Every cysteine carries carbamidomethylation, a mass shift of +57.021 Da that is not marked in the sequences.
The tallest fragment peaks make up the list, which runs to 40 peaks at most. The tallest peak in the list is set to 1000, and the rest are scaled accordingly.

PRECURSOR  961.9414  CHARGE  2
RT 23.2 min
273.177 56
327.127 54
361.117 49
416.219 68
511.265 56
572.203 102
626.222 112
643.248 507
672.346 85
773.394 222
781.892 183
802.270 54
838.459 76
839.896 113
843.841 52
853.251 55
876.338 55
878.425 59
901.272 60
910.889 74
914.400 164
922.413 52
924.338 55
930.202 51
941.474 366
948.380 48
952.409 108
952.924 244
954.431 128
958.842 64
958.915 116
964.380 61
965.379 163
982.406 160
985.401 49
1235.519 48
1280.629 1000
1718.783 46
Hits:
#1 MNDPNAPGGQPATQQSGPR (0.90)
Chemical formula: C77H123N27O29S
Mass error: -0.9 ppm
Intensity explained: 67%
Observed mass: 1921.868 Da
Residues the ladder does not order: M1-D3, P4-N5, P7-Q10, P11-A12, S16-R19
Assignments:
273.177 56 "?"
327.127 54 "internal NDP"
361.117 49 "b3"
416.219 68 "y4"
511.265 56 "?"
572.203 102 "b5"
626.222 112 "b6-17"
643.248 507 "b6"
672.346 85 "y6"
773.394 222 "y7"
781.892 183 "y16^2+"
802.270 54 "?"
838.459 76 "?"
839.896 113 "?"
843.841 52 "?"
853.251 55 "?"
876.338 55 "?"
878.425 59 "?"
901.272 60 "?"
910.889 74 "?"
914.400 164 "?"
922.413 52 "?"
924.338 55 "?"
930.202 51 "?"
941.474 366 "y9"
948.380 48 "?"
952.409 108 "?"
952.924 244 "p-18^2+"
954.431 128 "?"
958.842 64 "?"
958.915 116 "?"
964.380 61 "b10-18"
965.379 163 "b10-17"
982.406 160 "b10"
985.401 49 "?"
1235.519 48 "?"
1280.629 1000 "y13"
1718.783 46 "?"

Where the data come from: The sample was taken from Arabidopsis thaliana. Recorded for this sample: extract: IgG bead affinity purification, in-gel tryptic digest. For digestion, trypsin was used. Acquisition was done on maXis.